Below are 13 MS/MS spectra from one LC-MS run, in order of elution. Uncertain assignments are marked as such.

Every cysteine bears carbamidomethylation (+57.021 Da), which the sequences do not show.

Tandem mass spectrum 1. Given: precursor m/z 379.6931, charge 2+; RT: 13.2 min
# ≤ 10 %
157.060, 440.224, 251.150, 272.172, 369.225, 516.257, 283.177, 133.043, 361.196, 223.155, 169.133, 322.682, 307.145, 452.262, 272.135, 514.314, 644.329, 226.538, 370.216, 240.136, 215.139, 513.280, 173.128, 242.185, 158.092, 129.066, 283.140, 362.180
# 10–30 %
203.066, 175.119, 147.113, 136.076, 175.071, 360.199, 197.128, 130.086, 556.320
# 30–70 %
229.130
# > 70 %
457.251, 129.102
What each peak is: none made
Best candidate: not identified

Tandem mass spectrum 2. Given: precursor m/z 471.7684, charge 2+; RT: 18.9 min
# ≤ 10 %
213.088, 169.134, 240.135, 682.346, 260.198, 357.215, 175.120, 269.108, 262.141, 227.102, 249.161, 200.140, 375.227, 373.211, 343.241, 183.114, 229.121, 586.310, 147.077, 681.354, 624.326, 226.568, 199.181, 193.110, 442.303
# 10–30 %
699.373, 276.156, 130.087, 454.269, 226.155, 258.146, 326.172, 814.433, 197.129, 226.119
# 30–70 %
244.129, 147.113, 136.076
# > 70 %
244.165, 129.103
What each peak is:
147.113 → y1 +K
244.165 → y2 +P
586.310 → y5 +IND
814.433 → y7 +DL
244.129 → b2 +KD
357.215 → b3 +L
699.373 → b6 +IND
129.103 → y1-H2O
130.087 → y1-NH3
226.155 → y2-H2O
226.119 → b2-H2O
227.102 → b2-NH3
681.354 → b6-H2O
682.346 → b6-NH3
213.088 → internal DP
229.121 → internal DL
Best candidate: KDLINDPK
Match probability: 0.75
Could also be: other, probability 0.25

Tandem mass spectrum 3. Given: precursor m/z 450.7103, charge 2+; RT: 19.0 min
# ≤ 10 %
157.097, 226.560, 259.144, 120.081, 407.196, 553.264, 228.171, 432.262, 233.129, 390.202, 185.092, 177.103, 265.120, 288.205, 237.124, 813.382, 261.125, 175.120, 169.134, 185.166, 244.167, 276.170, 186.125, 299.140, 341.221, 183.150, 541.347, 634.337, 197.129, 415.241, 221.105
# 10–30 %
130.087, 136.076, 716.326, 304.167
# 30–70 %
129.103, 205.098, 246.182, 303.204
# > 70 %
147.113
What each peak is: none made
Best candidate: not identified

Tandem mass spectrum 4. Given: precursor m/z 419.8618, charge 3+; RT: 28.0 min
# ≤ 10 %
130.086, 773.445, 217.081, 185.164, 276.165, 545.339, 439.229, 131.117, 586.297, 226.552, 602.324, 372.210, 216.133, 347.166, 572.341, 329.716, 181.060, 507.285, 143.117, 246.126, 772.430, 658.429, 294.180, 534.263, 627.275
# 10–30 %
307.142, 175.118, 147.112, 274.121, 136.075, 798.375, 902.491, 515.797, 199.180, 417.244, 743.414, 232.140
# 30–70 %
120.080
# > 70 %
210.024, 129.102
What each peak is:
175.118 → y1 +R
276.165 → y2 +T
439.229 → y3 +Y
586.297 → y4 +F
798.375 → y6 +PD
217.081 → a2
120.080 → F immonium
136.075 → Y immonium
Best candidate: DESKPDFYTR
Match probability: 0.85
Could also be: other, probability 0.15
Bonds covered: 5 of 9
Species: Fervidobacterium pennivorans
Order taken from the database: D1-K4, P5-D6
Probable second peptide in the scan: IIKEDLKIER/3 at m/z 419.59, with y3 417.244, y4 545.339, y6 773.445, y7 902.491

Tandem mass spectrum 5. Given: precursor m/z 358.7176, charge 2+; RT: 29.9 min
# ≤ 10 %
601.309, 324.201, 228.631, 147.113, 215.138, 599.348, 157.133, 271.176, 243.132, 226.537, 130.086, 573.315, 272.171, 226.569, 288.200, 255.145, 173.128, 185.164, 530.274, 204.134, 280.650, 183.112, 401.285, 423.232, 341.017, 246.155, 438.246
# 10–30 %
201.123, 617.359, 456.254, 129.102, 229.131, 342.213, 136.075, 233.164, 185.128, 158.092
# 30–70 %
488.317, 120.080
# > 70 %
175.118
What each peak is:
147.113 → y1 +K
204.134 → y2 +G
617.359 → y6
129.102 → y1-H2O
130.086 → y1-NH3
599.348 → y6-H2O
185.164 → a2
Best candidate: VLKDGGK
Match probability: 0.55
Could also be: other, probability 0.45

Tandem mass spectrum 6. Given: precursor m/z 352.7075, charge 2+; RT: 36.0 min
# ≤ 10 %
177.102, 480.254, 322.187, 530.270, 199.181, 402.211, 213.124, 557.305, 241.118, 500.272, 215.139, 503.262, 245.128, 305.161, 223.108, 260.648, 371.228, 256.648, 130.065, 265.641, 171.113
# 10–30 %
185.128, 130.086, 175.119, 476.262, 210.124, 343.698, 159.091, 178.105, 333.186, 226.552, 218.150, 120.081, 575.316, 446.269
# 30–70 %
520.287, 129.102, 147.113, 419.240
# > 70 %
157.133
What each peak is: none made
Best candidate: no confident match

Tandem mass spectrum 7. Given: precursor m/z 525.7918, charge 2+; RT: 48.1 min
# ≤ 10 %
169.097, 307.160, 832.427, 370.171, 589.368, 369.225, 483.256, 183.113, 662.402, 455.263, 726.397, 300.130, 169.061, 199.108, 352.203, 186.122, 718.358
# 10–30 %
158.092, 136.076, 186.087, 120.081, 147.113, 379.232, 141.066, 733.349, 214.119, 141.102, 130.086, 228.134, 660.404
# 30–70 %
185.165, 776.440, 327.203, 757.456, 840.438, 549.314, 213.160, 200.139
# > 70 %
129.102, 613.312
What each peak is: none made
Best candidate: no reliable match

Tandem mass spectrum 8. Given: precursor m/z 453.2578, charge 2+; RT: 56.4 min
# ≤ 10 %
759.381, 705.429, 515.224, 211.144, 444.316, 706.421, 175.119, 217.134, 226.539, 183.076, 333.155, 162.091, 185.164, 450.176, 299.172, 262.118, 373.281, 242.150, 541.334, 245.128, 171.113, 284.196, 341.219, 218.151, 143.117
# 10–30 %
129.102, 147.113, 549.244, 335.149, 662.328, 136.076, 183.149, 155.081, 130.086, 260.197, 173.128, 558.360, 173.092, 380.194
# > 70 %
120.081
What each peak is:
147.113 → y1 +K
260.197 → y2 +L
373.281 → y3 +L
444.316 → y4 +A
558.360 → y5 +N
705.429 → y6 +F
129.102 → y1-H2O
130.086 → y1-NH3
541.334 → y5-NH3
183.076 → b2-H2O
515.224 → b5-H2O
173.092 → a2
262.118 → internal FN
299.172 → internal NAL
333.155 → internal AFN
120.081 → F immonium
Best candidate: EAFNALLK
Match probability: 0.98
Could also be: nothing close
Bonds covered: 6 of 7
Species: Fervidobacterium pennivorans
Order taken from the database: E1-A2

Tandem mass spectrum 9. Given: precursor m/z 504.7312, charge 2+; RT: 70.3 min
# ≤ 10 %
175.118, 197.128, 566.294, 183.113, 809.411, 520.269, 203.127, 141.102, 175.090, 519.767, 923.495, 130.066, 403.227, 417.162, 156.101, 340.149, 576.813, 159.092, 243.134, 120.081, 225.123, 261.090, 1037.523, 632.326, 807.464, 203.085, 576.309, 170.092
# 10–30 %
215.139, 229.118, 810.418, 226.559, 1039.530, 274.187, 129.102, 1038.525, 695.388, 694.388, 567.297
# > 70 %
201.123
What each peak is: none made
Best candidate: unidentified
Seems to contain ions of: DLEIDIDKYEVR/3 at m/z 503.26, with y1 175.118, b2 229.118, y2 274.187, y3 403.227, y4 566.294, y5 694.388, y6 809.411, y8 1037.523

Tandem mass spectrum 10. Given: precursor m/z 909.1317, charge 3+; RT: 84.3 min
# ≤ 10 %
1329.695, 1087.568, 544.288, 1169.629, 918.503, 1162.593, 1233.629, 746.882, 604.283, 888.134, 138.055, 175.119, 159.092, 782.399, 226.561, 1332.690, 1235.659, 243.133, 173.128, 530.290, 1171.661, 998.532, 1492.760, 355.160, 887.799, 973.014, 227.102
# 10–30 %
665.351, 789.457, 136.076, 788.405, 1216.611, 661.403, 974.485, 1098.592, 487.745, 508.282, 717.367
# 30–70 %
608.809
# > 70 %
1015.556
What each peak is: none made
Best candidate: no peptide assigned

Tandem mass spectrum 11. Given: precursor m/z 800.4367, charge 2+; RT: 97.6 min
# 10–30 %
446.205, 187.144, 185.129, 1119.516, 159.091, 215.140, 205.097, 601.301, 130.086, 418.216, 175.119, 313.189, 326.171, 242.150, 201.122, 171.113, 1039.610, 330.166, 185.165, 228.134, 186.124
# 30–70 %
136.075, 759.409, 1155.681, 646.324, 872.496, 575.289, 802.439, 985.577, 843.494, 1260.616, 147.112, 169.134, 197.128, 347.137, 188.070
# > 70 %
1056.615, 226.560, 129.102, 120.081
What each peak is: none made
Best candidate: not identified
Seems to contain ions of: MTNVVALILAGGQGTR/2 at m/z 800.95, with y1 175.119, b3 347.137, b4 446.205, y6 575.289, y7 646.324, y8 759.409, y9 872.496, y10 985.577, y11 1056.615, y12 1155.681

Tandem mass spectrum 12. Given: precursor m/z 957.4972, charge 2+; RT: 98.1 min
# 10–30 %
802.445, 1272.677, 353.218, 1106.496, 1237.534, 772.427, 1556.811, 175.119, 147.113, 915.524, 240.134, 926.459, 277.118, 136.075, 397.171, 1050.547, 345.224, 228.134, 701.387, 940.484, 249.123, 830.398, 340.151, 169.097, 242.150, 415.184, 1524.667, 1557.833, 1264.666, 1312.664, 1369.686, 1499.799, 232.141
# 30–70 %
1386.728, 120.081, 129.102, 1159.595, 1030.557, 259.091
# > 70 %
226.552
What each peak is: none made
Best candidate: no reliable match

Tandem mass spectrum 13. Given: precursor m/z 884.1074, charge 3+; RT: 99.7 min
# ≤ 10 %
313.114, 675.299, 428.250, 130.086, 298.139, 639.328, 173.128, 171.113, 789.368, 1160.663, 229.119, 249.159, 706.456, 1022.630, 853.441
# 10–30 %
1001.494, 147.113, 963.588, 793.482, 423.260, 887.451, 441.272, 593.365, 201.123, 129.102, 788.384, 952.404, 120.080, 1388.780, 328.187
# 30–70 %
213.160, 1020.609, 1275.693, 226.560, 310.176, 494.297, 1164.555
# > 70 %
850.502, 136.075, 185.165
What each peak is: none made
Best candidate: not identified

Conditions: Sample organism: Fervidobacterium pennivorans DSM 9078. The sample: strain: DSM 9078; genome: CP003260. Digestion was done with trypsin. Data acquired on Orbitrap Exploris 480.